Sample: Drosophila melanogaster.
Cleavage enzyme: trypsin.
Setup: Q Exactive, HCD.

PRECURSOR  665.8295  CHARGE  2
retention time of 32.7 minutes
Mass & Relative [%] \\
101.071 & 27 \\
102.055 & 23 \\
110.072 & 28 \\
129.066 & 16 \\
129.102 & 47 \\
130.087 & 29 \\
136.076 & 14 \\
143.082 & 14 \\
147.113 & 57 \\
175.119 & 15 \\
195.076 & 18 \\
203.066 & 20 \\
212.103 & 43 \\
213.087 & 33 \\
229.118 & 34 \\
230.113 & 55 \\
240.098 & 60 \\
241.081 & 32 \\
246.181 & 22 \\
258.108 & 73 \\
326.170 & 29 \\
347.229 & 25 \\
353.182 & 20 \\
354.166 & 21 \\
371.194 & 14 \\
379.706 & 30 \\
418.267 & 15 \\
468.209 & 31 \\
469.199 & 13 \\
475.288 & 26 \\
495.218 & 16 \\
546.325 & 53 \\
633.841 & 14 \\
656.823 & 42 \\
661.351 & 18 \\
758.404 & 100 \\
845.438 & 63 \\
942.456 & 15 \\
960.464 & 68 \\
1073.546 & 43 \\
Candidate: QEIDSPN[Deamidated]AGATVK (0.99)
Modifications: deamidation on N7
Formula: C55H91N15O23
Error: +2.4 ppm
Intensity explained: 84%
Bonds covered: 11 of 12
Protein's organism: Drosophila melanogaster
Interpreted peaks:
a1: 101.07
imm E: 102.06
internal-AG: 129.07
y1-H2O: 129.10
y1-NH3: 130.09
y1: 147.11
internal-DS: 203.07
internal-PN[Deamidated]: 213.09
internal-ID: 229.12
a2: 230.11
b2-H2O: 240.10
b2-NH3: 241.08
y2: 246.18
b2: 258.11
y3: 347.23
b3-H2O: 353.18
b3-NH3: 354.17
b3: 371.19
y8++: 379.71
y4: 418.27
b4-H2O: 468.21
y5: 475.29
y6: 546.33
prec-H2O++: 656.82
y7: 661.35
y8: 758.40
y9: 845.44
y10-H2O: 942.46
y10: 960.46
y11: 1073.55